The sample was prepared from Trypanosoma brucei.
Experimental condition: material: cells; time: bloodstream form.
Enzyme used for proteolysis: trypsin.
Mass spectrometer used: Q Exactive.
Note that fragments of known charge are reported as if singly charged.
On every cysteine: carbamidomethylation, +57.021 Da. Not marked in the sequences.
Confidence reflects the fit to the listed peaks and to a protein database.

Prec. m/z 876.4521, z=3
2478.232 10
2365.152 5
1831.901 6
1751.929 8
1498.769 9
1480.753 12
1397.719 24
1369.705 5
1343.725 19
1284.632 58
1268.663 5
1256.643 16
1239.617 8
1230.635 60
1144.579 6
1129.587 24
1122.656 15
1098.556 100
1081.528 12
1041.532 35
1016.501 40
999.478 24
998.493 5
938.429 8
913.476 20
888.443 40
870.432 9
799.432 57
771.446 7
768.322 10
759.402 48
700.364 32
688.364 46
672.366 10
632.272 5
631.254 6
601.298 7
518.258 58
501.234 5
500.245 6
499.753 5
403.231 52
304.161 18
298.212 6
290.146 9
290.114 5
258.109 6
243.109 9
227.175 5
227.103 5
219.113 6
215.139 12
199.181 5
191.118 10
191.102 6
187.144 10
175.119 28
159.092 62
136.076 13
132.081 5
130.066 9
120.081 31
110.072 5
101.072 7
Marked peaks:
mz,ion
101.072,Q immonium
159.092,W immonium
175.119,y1
187.144,int. IT-28
215.139,int. IT
243.109,int. NQ
258.109,int. QE
290.146,y2
403.231,y3
499.753,y9-18(2+)
500.245,y4-18
501.234,y4-17
518.258,y4
601.298,b5
672.366,y12(2+)
688.364,y6
700.364,b6
759.402,y7
799.432,b7
888.443,y8
913.476,b8
998.493,y9-18
999.478,y9-17
1016.501,y9
1041.532,b9
1081.528,b10-17
1098.556,b10
1129.587,y10
1230.635,y11
1256.643,a11
1284.632,b11
1343.725,y12
1397.719,b12
1480.753,b13-18
1498.769,b13
Top hit: RVEESVVNQGWITLQEAGIN(+0.98)LDR
Match probability: 0.99
Precursor mass error: -0.2 ppm
Explained intensity: 80%
Cleavages seen: 17 of 22
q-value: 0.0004
Observed mass: 2626.334 Da